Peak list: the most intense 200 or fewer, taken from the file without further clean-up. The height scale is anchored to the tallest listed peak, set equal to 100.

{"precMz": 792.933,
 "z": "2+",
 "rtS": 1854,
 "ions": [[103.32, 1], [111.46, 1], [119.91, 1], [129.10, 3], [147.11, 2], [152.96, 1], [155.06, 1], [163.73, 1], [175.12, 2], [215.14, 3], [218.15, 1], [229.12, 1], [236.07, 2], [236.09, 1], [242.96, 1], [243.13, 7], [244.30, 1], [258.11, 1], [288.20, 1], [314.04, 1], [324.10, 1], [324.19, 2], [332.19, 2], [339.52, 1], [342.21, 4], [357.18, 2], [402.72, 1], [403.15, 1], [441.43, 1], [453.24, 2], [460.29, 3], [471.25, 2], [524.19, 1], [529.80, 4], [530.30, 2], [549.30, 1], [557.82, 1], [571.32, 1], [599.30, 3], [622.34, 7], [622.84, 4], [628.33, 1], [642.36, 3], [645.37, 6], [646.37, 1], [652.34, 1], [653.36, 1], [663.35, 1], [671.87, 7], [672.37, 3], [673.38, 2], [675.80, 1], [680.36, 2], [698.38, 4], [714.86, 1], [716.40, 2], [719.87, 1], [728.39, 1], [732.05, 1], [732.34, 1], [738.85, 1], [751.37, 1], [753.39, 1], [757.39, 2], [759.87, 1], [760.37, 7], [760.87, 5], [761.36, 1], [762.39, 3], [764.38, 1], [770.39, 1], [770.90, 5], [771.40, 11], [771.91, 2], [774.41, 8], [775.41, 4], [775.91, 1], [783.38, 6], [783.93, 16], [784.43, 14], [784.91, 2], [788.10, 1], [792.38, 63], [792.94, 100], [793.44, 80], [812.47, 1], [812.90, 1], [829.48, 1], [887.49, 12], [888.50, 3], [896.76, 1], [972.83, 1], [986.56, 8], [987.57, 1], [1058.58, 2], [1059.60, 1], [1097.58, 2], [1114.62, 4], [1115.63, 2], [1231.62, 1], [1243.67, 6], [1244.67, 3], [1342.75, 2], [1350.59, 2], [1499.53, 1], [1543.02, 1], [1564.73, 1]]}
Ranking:
1. ELVEQVIEGQKNAK (prob. 99%)
Calculated mass: 1583.8519 Da
Bonds covered: 11 of 13
Measured neutral mass: 1583.851 Da
Order not fixed by the main ion series: E1-L2, G9-Q10
Peak annotations: 129.10 y1-H2O, 147.11 y1, 215.14 a2, 218.15 y2, 229.12 internal VE, 243.13 b2, 258.11 internal EQ, 324.19 b3-H2O, 332.19 y3, 342.21 b3, 357.18 internal VEQ, 453.24 b4-H2O, 460.29 y4, 471.25 b4, 549.30 y10-NH3^2, 557.82 y10^2, 571.32 y5-NH3, 599.30 b5, 622.34 y11^2, 622.84 y11^2 M+1, 628.33 y6-NH3, 645.37 y6, 646.37 y6 M+1, 663.35 y12-NH3^2, 671.87 y12^2, 672.37 y12^2 M+1, 680.36 b6-H2O, 698.38 b6, 719.87 b13^2, 757.39 y7-NH3, 774.41 y7, 775.41 y7 M+1, 783.93 prec-H2O^2, 784.43 prec-H2O^2 M+1, 792.94 prec^2, 793.44 prec^2 M+1, 887.49 y8, 888.50 y8 M+1, 986.56 y9, 987.57 y9 M+1, 1097.58 y10-NH3, 1114.62 y10, 1115.63 y10 M+1, 1243.67 y11, 1244.67 y11 M+1, 1342.75 y12

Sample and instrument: Experimental condition: run type: standard. Fragmentation: HCD. Source: synthetic peptides.